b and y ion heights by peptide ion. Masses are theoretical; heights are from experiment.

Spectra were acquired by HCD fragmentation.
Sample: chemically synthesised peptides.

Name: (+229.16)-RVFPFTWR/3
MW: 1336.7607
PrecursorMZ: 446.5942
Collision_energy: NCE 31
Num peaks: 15
175.12 54 y1
193.64 31 b1^2+
243.17 15 b2^2+
316.71 31 b3^2+
353.69 31 y5^2+
361.20 8 y2
365.23 15 b4^2+
438.77 23 b5^2+
462.25 46 y3
489.29 54 b6^2+
582.33 15 b7^2+
609.31 54 y4
706.37 100 y5
853.44 15 y6
977.58 8 b6

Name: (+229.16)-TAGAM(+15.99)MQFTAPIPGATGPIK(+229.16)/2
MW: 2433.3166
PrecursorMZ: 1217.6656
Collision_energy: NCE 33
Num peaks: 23
331.22 7 b1
376.28 31 y1
402.26 9 b2
459.28 5 b3
530.31 12 b4
586.41 16 y3
643.43 26 y4
677.35 8 b5
744.48 18 y5
808.39 5 b6
815.52 6 y6
936.45 10 b7
969.59 100 y8
1082.68 2 y9
1083.52 7 b8
1179.73 39 y10
1184.56 10 b9
1250.77 12 y11
1255.60 14 b10
1351.81 8 y12
1465.74 10 b12
1498.88 4 y13
1626.94 2 y14

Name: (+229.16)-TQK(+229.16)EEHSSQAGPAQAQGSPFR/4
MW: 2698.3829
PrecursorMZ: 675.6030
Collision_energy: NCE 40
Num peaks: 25
175.12 100 y1
331.22 10 b1
404.56 35 b6^3+
419.24 30 y3
433.58 30 b7^3+
473.29 30 b4^2+
505.27 35 b9^3+
506.27 15 y4
528.95 20 b10^3+
537.81 75 b5^2+
547.96 15 b11^3+
563.29 75 y5
593.80 10 y12^2+
606.34 70 b6^2+
649.86 30 b7^2+
691.35 50 y6
693.37 45 b8^2+
757.40 50 b9^2+
762.39 80 y7
792.92 30 b10^2+
821.43 60 b11^2+
890.45 50 y8
961.48 35 y9
1058.54 25 y10
1115.56 20 y11

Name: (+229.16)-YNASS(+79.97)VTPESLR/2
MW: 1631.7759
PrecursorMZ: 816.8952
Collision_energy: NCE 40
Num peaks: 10
175.12 100 y1
288.20 16 y2
375.24 37 y3
393.23 32 b1
507.28 39 b2
578.31 23 b3
601.33 29 y5
665.35 10 b4
702.38 11 y6
801.45 9 y7

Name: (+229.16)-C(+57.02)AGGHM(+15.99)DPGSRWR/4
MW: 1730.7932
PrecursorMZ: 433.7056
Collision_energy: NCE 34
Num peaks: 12
175.12 2 y1
356.67 10 b5^2+
361.20 1 y2
379.71 100 y6^2+
390.20 3 b1
430.19 2 b6^2+
437.22 1 y7^2+
461.24 2 b2
487.70 8 b7^2+
510.74 1 y8^2+
518.26 3 b3
575.28 11 b4

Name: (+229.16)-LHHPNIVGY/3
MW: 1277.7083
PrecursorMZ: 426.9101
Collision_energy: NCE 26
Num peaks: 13
182.08 52 y1
239.10 41 y2
309.19 7 b3^2+
338.17 1 y3
343.25 2 b1
357.72 2 b4^2+
414.74 100 b5^2+
471.28 73 b6^2+
480.31 19 b2
520.81 21 b7^2+
549.32 23 b8^2+
617.37 45 b3
828.47 1 b5

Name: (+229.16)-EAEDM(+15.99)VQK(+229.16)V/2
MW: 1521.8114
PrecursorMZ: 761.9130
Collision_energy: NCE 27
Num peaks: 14
359.21 36 b1
430.25 17 b2
475.34 26 y2
559.29 21 b3
603.40 26 y3
674.32 100 b4
702.47 12 y4
703.37 95 b8^2+
849.51 52 y5
920.42 12 b6
964.53 17 y6
1048.48 14 b7
1093.58 17 y7
1164.61 19 y8

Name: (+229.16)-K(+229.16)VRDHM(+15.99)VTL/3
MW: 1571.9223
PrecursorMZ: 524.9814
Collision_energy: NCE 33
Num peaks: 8
132.10 17 y1
233.15 63 y2
479.32 100 b4^2+
547.85 23 b5^2+
616.31 16 y5
621.36 57 b6^2+
670.90 37 b7^2+
721.42 20 b8^2+

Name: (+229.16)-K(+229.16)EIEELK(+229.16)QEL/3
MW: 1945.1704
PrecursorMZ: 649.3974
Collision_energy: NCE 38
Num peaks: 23
132.10 9 y1
261.14 1 y2
294.22 14 b1^2+
358.74 100 b2^2+
389.20 4 y3
415.28 38 b3^2+
479.80 61 b4^2+
544.32 77 b5^2+
587.43 4 b1
600.87 33 b6^2+
716.47 8 b2
746.46 27 y4
779.49 18 b7^2+
843.52 4 b8^2+
859.55 23 y5
908.05 1 b9^2+
958.60 5 b4
988.59 13 y6
1087.64 10 b5
1117.63 13 y7
1200.72 8 b6
1230.71 6 y8
1359.76 4 y9

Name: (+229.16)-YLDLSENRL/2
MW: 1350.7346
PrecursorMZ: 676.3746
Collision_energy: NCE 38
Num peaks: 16
132.10 2 y1
288.20 4 y2
393.23 36 b1
402.25 45 y3
506.32 16 b2
531.29 3 y4
610.83 20 b8^2+
618.32 30 y5
621.34 100 b3
731.40 62 y6
734.43 23 b4
821.46 21 b5
846.43 19 y7
950.50 20 b6
959.52 14 y8
1064.55 8 b7